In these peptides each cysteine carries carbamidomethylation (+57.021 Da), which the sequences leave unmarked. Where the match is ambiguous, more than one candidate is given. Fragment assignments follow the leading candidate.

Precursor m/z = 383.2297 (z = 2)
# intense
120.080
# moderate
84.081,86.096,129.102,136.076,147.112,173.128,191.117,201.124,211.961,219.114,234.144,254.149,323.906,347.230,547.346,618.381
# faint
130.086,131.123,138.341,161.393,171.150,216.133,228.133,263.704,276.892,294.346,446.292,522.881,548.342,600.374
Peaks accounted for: y1 at 147.112 | y2 at 234.144 | y3 at 347.230 | y4 at 446.292 | y5 at 547.346 | y6 at 618.381 | b2 at 219.114 | y1-H2O at 129.102 | y1-NH3 at 130.086 | y2-H2O at 216.133 | y6-H2O at 600.374 | a2 at 191.117 | int(TV-CO) at 173.128 | int(TV) at 201.124 | Imm-K-NH3 at 84.081 | Imm-L/I at 86.096 | Imm-F at 120.080
Leading candidate: FATVISK - 99%
Mods: none | Molecular formula: C36H60N8O10 | Calculated mass: 764.4432 Da | Error: +2.1 ppm | Bonds covered: 6 of 6 | Neutral mass: 764.445 Da | Order not fixed by the main ion series: none

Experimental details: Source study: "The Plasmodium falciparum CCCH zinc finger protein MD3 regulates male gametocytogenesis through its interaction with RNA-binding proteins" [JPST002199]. Conditions of this sample: organism: Plasmodium falciparum. Proteins were subjected to digestion with trypsin. Fragmentation method: HCD.